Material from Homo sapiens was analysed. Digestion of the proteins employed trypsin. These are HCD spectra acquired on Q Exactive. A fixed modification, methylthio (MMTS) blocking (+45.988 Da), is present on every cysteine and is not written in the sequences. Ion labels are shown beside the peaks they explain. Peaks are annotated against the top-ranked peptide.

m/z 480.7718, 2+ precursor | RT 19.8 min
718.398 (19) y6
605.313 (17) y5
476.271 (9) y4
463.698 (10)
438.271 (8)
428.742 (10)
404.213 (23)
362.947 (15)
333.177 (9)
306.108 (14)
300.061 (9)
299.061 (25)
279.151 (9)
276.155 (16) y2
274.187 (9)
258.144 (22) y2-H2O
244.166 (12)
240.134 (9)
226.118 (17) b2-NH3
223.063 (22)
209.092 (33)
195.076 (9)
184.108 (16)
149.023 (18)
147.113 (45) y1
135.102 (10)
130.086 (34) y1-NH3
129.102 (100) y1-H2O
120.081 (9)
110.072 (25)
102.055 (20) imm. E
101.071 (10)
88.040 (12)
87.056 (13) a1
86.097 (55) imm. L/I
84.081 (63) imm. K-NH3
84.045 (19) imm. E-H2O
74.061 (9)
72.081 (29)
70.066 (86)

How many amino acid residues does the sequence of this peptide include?
8 residues long.

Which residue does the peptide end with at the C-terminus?
Lysine [K].

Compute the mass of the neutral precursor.
959.529 Da. Working: subtract the proton mass 1.00728 from the m/z, then multiply by 2.

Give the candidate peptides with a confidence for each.
NKLESLEK
Confidence in the match: confident
Lower-ranked matches: none

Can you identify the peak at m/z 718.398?
What appears at m/z 718.398 is y6, namely the last 6 residues (LESLEK), charge 1+.